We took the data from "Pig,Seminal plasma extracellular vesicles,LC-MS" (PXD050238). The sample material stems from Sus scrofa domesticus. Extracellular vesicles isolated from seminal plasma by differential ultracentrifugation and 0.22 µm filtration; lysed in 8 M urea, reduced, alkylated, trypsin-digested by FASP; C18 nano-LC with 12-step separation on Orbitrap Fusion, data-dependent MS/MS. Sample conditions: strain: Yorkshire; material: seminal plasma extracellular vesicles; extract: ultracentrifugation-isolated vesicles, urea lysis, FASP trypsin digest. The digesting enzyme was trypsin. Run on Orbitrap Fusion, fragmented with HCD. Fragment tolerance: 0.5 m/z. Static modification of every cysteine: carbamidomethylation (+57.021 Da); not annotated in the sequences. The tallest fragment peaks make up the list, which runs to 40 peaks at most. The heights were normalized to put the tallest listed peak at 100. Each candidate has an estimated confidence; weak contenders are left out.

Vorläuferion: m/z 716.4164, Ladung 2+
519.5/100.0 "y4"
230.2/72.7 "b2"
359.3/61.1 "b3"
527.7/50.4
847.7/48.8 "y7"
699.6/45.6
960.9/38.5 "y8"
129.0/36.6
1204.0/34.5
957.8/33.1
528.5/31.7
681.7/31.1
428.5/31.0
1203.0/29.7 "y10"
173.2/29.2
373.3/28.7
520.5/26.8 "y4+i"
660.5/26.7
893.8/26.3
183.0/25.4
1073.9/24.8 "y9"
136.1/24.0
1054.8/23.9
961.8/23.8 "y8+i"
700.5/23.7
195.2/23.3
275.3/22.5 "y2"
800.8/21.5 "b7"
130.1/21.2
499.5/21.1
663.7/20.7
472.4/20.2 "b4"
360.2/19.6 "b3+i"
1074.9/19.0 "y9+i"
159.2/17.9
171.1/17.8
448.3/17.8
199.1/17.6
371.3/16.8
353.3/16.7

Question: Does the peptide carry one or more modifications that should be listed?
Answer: No modifications to list.

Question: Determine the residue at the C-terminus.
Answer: Residue: lysine (K).

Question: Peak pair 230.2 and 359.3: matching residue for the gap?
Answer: The gap is 129.1, which matches glutamate (E), residue mass 129.0.

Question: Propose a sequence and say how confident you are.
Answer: TQELLSQLPFKK
Assignment confidence: near certain

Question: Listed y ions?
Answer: y2, y4, y7, y8, y9 and y10.

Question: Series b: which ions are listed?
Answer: b2, b3, b4 and b7.

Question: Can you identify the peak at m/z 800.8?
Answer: m/z 800.8 corresponds to b7, i.e. the first 7 residues (TQELLSQ), charge 1+.

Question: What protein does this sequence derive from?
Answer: Glutaredoxin-1 (A0A8D1VRN3), residues 28 to 39.